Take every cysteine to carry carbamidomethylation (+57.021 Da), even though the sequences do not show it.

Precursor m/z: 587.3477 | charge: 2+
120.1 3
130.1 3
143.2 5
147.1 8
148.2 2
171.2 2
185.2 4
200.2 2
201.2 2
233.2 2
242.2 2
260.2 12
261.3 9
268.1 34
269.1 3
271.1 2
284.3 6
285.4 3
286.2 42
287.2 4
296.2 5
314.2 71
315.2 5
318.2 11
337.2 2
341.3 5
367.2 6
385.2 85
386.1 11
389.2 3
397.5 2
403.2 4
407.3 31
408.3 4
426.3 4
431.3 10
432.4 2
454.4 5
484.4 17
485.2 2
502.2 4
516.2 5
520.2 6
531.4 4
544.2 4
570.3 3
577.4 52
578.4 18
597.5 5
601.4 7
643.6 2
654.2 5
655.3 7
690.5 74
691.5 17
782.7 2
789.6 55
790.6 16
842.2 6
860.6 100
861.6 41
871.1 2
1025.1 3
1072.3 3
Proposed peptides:
1. [+27.9949]-DGIAVIGIFLK | fair
2. [+27.9949]-DGLAVLGIFLK | speculative
These differ only by I and L, which have the same mass.
Fragment matches for the leading candidate: Imm-F (120.1) | y1-NH3 (130.1) | y1 (147.1) | b2 (201.2) | y2-H2O (242.2) | y2 (260.2) | a3 (286.2) | b3-H2O (296.2) | b3 (314.2) | b4-H2O (367.2) | b4 (385.2) | b4 13C (386.1) | y3 (407.3) | y3 13C (408.3) | y8++ (431.3) | b5 (484.4) | b5 13C (485.2) | y5 (577.4) | b6 (597.5) | b7 (654.2) | y6 (690.5) | y6 13C (691.5) | y7 (789.6) | y7 13C (790.6) | y8 (860.6) | y8 13C (861.6)

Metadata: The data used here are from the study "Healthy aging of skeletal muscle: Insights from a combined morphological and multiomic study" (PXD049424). The biological source of the sample is Homo sapiens. Enzyme used for proteolysis: trypsin. The fragmentation method was HCD, and the measurements were made on Orbitrap Fusion Lumos. Low-resolution MS/MS; allow 0.5 m/z on fragment masses.